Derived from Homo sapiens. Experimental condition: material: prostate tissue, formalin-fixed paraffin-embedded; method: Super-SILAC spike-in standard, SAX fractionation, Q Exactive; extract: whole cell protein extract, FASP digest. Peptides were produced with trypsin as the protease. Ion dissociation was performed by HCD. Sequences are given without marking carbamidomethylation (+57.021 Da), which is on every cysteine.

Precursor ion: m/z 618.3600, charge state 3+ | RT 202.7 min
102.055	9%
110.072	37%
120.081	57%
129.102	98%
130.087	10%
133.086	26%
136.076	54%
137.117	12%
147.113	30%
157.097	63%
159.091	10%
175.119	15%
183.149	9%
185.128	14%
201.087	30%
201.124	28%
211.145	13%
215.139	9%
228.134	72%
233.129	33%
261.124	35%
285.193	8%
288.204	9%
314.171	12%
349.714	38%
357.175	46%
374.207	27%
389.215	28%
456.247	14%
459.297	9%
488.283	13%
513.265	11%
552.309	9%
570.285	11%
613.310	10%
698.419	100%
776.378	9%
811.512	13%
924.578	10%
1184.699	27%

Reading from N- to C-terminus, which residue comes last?
K (lysine).

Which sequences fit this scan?
[Carbamyl]-IAEVGGVPYLLPLVNQK [90%]

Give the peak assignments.
102.055 -> immonium E | 129.102 -> a1 | 130.087 -> y1-NH3 | 136.076 -> immonium Y | 147.113 -> y1 | 157.097 -> b1 | 183.149 -> internal-LP-CO | 201.087 -> internal-AE | 211.145 -> internal-LP | 228.134 -> b2 | 233.129 -> internal-PY-CO | 261.124 -> internal-PY | 349.714 -> y6++ | 357.175 -> b3 | 374.207 -> internal-PYL | 389.215 -> y3 | 456.247 -> b4 | 488.283 -> y4 | 513.265 -> b5 | 570.285 -> b6 | 698.419 -> y6 | 811.512 -> y7 | 924.578 -> y8 | 1184.699 -> y10

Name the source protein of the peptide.
Ester hydrolase C11orf54 (C11orf54, Q9H0W9), residues 59 to 75.